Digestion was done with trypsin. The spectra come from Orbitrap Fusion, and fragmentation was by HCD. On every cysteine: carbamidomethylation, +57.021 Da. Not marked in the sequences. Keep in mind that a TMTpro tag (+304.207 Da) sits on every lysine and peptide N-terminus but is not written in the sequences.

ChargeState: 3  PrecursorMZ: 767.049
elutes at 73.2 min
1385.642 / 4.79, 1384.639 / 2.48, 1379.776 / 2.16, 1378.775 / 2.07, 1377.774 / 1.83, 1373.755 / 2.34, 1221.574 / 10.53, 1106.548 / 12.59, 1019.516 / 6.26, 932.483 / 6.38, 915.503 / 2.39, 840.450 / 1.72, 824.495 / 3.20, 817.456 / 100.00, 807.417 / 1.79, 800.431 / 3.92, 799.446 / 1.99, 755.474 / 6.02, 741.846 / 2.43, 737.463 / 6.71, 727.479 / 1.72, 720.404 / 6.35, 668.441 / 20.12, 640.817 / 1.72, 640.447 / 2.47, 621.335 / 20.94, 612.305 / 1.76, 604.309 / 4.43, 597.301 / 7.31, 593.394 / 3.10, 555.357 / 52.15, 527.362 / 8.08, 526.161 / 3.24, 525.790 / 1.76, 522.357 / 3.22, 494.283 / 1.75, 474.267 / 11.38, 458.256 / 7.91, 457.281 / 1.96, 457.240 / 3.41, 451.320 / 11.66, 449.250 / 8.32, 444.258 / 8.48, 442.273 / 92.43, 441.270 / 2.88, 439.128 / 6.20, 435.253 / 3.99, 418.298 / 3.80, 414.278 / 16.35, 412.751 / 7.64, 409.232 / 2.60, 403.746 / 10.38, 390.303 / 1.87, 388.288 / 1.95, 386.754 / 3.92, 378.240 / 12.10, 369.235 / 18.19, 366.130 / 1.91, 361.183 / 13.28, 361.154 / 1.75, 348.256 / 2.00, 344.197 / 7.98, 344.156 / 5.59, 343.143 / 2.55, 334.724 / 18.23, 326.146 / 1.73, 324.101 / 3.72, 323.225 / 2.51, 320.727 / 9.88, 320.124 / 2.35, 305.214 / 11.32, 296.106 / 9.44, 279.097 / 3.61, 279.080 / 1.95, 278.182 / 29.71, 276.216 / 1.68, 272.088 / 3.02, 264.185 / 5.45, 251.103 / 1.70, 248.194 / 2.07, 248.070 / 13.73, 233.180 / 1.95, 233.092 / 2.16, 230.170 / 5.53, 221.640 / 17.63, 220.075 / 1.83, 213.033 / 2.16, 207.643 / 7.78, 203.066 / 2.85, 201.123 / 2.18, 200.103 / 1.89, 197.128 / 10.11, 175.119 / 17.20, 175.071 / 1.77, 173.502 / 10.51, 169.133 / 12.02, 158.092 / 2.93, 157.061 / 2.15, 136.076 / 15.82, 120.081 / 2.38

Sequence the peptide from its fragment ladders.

Taking the precursor at m/z 767.049 with its charge of 3+, we get a neutral mass of 2298.125 Da.

y series from the C-terminal end, starting value H2O + H+ (19.018):
y1 175.119: +156.101 = R
y ion 361.183: +186.064 = a gap that may be W, or A + D, or E + G (this step gives no order)
y ion 474.267: +113.084 = L/I
y ion 621.335: +147.068 = F
y ion 720.404: +99.069 = V
y ion 817.456: +97.052 = P
y ion 932.483: +115.027 = D
y ion 1019.516: +87.033 = S
y ion 1106.548: +87.032 = S
y ion 1221.574: +115.026 = D
y ion 1384.639: +163.065 = Y
MH+ exceeds the last y ion by 914.49, corresponding to a gap, left open

b ladder, read from the N-terminal end, beginning with a proton (1.007):
b1 442.273: +441.266 = H with the terminal +304.21
b2 555.357: +113.084 = L/I
b3 668.441: +113.084 = L/I
b4 755.474: +87.033 = S
b5 915.503: +160.029 = C(+57.02)

Together the steps give HLLSCYDSSDPVFL[186.064 Da]R, with each open stretch written as its mass. Each L may be isoleucine.

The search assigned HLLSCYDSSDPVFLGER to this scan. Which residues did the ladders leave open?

186.064 = GE (calculated 186.064)
The peptide's calculated mass is 2298.128 Da.

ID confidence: secure
Peak identities:
120.081: immonium F
136.076: immonium Y
157.061: internal-SS-18
158.092: y(1)-17
169.133: internal-PV-28
175.071: internal-SS
175.119: y(1)
197.128: internal-PV
201.123: internal-LS
203.066: internal-DS
220.075: internal-SC-28
221.640: b(1)^2
248.070: internal-SC
251.103: internal-YD-28
278.182: b(2)^2
279.097: internal-YD
296.106: internal-CY-28
305.214: intact tag
324.101: internal-CY
334.724: b(3)^2
343.143: internal-LSC-18
344.156: y(3)-17
344.197: internal-PVF
361.154: internal-LSC
361.183: y(3)
366.130: internal-YDS
369.235: b(4)-18^2
378.240: b(4)^2
409.232: y(7)^2
414.278: a(1)
439.128: internal-CYD
442.273: b(1)
449.250: b(5)-18^2
457.240: y(4)-17
457.281: internal-PVFL
458.256: b(5)^2
474.267: y(4)
526.161: internal-SCYD
527.362: a(2)
555.357: b(2)
597.301: b(7)^2
604.309: y(5)-17
621.335: y(5)
640.447: a(3)
640.817: b(8)^2
668.441: b(3)
720.404: y(6)
727.479: a(4)
737.463: b(4)-18
741.846: b(10)^2
755.474: b(4)
799.446: y(7)-18
800.431: y(7)-17
817.456: y(7)
915.503: b(5)
932.483: y(8)
1019.516: y(9)
1106.548: y(10)
1221.574: y(11)
1384.639: y(12)